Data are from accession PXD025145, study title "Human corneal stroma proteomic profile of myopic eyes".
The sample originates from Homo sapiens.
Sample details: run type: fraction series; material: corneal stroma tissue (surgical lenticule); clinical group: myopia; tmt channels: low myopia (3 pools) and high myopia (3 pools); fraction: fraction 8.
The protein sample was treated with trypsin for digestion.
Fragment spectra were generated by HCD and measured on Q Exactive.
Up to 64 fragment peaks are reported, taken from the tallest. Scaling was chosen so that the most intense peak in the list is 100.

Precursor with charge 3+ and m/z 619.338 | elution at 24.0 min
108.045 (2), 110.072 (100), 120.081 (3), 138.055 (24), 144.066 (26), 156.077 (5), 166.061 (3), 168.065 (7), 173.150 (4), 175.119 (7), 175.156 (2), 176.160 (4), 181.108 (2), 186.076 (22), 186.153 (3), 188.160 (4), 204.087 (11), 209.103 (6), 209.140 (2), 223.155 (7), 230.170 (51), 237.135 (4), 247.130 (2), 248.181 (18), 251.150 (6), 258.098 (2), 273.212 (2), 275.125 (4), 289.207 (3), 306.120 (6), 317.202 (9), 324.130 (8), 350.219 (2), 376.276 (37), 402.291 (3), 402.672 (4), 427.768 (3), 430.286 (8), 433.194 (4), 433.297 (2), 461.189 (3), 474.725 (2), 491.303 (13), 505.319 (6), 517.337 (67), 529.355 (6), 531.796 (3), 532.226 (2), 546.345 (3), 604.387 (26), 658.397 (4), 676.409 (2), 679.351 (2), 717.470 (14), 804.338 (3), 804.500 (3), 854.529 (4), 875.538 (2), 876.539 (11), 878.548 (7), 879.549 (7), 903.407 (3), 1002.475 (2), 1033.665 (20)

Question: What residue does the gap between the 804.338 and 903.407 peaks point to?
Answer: The spacing of 99.069 matches valine (V), whose residue mass is 99.068.

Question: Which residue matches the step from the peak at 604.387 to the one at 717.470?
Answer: Peak-to-peak difference 113.083; matches leucine or isoleucine (L/I), residue mass 113.084.

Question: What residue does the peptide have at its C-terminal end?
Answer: It is lysine (K).

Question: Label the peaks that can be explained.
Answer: y_1 at 376.276, y_2 at 491.303, y_3 at 604.387, y_4 at 717.470, y_5 at 854.529, y_5++ at 427.768, b_3 at 324.130, b_4 at 461.189, b_5 at 532.226, b_8 at 804.338, b_8++ at 402.672, b_9 at 903.407, b_10 at 1002.475, y_8-H2O++ at 546.345, b_3-H2O at 306.120, a_4 at 433.194, int VHL at 350.219, Imm-H at 110.072, tag ion at 230.170

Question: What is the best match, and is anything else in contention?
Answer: ADHHATNGVVHLIDK[TMT6plex]
Confidence in the match: 99%
Alternative assignments: -